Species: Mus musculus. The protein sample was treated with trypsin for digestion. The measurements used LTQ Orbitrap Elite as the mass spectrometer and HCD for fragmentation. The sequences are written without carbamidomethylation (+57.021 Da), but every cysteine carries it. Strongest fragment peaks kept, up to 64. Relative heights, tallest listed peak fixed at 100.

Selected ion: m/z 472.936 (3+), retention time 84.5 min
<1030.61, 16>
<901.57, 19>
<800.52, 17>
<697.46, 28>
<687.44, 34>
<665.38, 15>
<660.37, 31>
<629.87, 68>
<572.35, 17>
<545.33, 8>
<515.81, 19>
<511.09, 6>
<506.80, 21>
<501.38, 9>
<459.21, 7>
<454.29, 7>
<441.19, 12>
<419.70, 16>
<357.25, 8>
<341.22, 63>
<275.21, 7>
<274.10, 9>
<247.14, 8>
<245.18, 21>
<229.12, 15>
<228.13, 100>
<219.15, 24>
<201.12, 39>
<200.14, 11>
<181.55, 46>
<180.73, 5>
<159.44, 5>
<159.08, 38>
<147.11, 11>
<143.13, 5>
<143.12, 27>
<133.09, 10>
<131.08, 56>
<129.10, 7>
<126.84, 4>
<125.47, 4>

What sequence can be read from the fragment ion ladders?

The precursor's neutral mass is 1415.786 Da, given m/z 472.936 and charge 3+.

y-ion series, C-terminus onward, starting at 19.018 (water plus a proton):
y1 147.11: +128.09 = K
y2 275.21: +128.10 = K
y4 501.38: +226.17 = a mass that would fit L/I + L/I
y? 687.44: +186.06 = tentatively W, or A + D, or E + G, order unknown
y? 800.52: +113.08 = L/I
y? 901.57: +101.05 = T
y? 1030.61: +129.04 = E
Taking the last y ion from MH+ leaves 386.18 = a gap, left open

Take a proton (1.007) as the start and read the b series from the N-terminus:
b2 159.08: +158.07 = tentatively A + S, or G + T, order unknown
b3 274.10: +115.02 = D

Across the two ladders, b 274.10 to the complement of y 1030.61: 113.09 = L/I

Sequence with mass gaps: <gap 158.07>DLETL<gap 186.06><gap 226.17>KK. L = Leu or Ile.

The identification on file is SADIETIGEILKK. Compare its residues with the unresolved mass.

158.07 Da is SA, whose residues add up to 158.069.
186.06 Da is GE, whose residues add up to 186.064.
226.17 Da is IL, whose residues add up to 226.168.
Calculated mass 1415.787 Da; observed 1415.786 Da.

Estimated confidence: very strong, 99%
Peak assignments:
629.87  y11^2+
131.08  a2
201.12  internal DI-CO
159.08  b2
687.44  y6
506.80  y9-H2O^2+
901.57  y8
515.81  y9^2+
800.52  y7
572.35  y10^2+
1030.61  y9
665.38  y12^2+
229.12  internal DI
147.11  y1
274.10  b3
501.38  y4
275.21  y2
459.21  internal DIET
129.10  y1-H2O